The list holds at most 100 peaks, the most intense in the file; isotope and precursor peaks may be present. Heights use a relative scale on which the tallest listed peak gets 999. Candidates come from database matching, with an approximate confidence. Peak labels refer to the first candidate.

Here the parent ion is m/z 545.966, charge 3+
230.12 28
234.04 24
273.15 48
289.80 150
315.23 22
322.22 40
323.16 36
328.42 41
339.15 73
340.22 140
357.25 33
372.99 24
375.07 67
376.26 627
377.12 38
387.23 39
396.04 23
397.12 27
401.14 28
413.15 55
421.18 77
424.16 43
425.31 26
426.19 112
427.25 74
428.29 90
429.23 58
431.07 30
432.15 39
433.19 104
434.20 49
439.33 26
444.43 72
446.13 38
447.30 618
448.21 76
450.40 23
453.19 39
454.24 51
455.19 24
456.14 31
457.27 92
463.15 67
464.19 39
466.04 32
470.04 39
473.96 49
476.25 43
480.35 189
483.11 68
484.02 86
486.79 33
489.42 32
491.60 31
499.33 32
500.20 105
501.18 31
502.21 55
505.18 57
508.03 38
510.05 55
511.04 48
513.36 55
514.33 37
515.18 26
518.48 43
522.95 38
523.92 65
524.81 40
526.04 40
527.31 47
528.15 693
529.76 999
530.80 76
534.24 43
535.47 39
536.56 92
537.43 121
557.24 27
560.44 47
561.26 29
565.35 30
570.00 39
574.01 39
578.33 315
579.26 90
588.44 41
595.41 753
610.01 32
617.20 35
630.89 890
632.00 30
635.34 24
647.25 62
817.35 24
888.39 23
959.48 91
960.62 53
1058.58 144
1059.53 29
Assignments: 289.80 -> y3(2+) | 340.22 -> b3-18 | 376.26 -> y1 | 377.12 -> y1 13C | 447.30 -> y2 | 448.21 -> y2 13C | 480.35 -> b9(2+) | 500.20 -> b4-18 | 501.18 -> b4-18 13C | 529.76 -> b10(2+) | 578.33 -> y3 | 579.26 -> y3 13C | 595.41 -> b11(2+) | 630.89 -> b12(2+) | 647.25 -> b5 | 817.35 -> b7 | 888.39 -> b8 | 959.48 -> b9 | 960.62 -> b9 13C | 1058.58 -> b10 | 1059.53 -> b10 13C
Proposed peptides:
#1 MLLC[+57.0215]EAVAAVMAK[+229.1629] | 99%
PTMs: carbamidomethylation on C4 and a TMT 6/10/11-plex tag on K13; Monoisotopic mass: 1634.8761 Da; Explained intensity: 56%; Bonds covered: 7 of 12; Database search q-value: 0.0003; Organism: Homo sapiens; Neutral mass: 1634.876 Da

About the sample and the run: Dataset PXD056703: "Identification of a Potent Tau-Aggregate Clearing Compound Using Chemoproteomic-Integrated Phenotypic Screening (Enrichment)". This one is from Homo sapiens. The sample: strain: SH-SY5Y; material: cell lysate; extract: streptavidin enrichment of probe-labelled proteins. Peptides were produced with trypsin as the protease. Setup: Orbitrap Fusion Lumos, CID. The fragment scans are low resolution (about ±0.5 m/z).